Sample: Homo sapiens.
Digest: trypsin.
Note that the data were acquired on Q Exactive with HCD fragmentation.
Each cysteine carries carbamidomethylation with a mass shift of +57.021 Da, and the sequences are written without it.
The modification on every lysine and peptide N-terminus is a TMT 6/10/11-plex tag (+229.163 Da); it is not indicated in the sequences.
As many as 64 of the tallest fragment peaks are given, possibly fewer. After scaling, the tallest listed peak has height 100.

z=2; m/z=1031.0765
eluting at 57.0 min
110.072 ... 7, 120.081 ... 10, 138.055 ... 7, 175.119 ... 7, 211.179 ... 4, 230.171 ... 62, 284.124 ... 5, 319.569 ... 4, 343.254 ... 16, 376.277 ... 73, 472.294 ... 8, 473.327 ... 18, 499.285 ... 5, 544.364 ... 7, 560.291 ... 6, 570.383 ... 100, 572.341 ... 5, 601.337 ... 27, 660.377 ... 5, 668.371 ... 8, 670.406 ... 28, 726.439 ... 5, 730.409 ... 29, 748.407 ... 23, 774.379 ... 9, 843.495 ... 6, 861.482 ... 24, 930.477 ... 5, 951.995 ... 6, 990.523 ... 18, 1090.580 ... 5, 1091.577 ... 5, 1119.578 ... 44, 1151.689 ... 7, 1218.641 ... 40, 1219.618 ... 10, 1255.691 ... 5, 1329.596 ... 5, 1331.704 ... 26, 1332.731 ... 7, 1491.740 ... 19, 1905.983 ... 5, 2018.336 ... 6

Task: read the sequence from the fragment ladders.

The precursor's neutral mass is 2060.138 Da, given m/z 1031.0765 and charge 2+.

With water plus a proton (19.018) as the starting point, the y ladder from the C-terminus reads:
y1 376.277: +357.259 = K(+229.16)
y2 473.327: +97.050 = P
y3 570.383: +97.056 = P
y4 730.409: +160.026 = C(+57.02)
y5 843.495: +113.086 = L/I
Beyond the last y ion, up to the whole peptide (MH+): 1217.65 = an unresolved gap

Take a proton (1.007) as the start and read the b series from the N-terminus:
b1 343.254: +342.247 = L/I with the terminal +229.16
b2 472.294: +129.040 = E
b3 601.337: +129.043 = E
b4 748.407: +147.070 = F
b5 861.482: +113.075 = L/I
b6 990.523: +129.041 = E
b7 1119.578: +129.055 = E
b8 1218.641: +99.063 = V
b10 1491.740: +273.099 = a gap that may be C(+57.02) + L/I, or S + W (this step gives no order)
Gap from the last b ion to MH+ - H2O: 551.40 = an unresolved gap

Match: IEEFLEEVLCPPK, calculated mass 2060.127 Da. These steps cannot tell L from I.

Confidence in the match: 99%
Annotated peaks:
  376.277 y(1)
  473.327 y(2)
  570.383 y(3)
  730.409 y(4)
  843.495 y(5)
  343.254 b(1)
  472.294 b(2)
  601.337 b(3)
  748.407 b(4)
  861.482 b(5)
  990.523 b(6)
  1119.578 b(7)
  1218.641 b(8)
  1331.704 b(9)
  1491.740 b(10)
  1091.577 a(7)
  120.081 imm. F
  230.171 cleaved tag